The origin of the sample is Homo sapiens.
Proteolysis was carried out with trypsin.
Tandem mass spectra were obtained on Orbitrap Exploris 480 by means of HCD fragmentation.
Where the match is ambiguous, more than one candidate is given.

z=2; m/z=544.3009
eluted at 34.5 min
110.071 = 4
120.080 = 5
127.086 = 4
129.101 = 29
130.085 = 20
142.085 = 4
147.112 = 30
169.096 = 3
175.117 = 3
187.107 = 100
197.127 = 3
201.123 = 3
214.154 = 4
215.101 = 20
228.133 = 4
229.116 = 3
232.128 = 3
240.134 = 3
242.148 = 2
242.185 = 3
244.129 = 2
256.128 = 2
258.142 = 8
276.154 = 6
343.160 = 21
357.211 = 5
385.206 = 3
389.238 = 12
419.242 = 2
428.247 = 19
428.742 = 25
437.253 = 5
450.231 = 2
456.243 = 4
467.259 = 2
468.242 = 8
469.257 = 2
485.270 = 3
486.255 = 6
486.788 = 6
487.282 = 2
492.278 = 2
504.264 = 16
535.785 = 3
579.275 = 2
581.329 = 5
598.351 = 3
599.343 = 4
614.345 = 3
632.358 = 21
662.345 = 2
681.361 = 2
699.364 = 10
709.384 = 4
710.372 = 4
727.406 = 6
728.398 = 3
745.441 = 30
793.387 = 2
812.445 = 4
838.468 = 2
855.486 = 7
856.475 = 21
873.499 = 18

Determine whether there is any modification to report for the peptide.
No, there is none to report.

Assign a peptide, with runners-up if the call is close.
KEVINEVEK
Assignment confidence: very high

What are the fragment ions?
y1 147.112
y2 276.154
y4 504.264
b2 258.142
b3 357.211
b7 812.445
y1-H2O 129.101
y1-NH3 130.085
y4-H2O 486.255
b2-H2O 240.134
precursor-NH3++ 535.785

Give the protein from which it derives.
STE20-like serine/threonine-protein kinase (SLK, Q9H2G2), residues 927 to 935.

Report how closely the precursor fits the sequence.
Theory gives m/z 544.3033; the error is then -4.4 ppm.

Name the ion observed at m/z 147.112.
m/z 147.112 corresponds to y1, i.e. the last residue (K), charge 1+.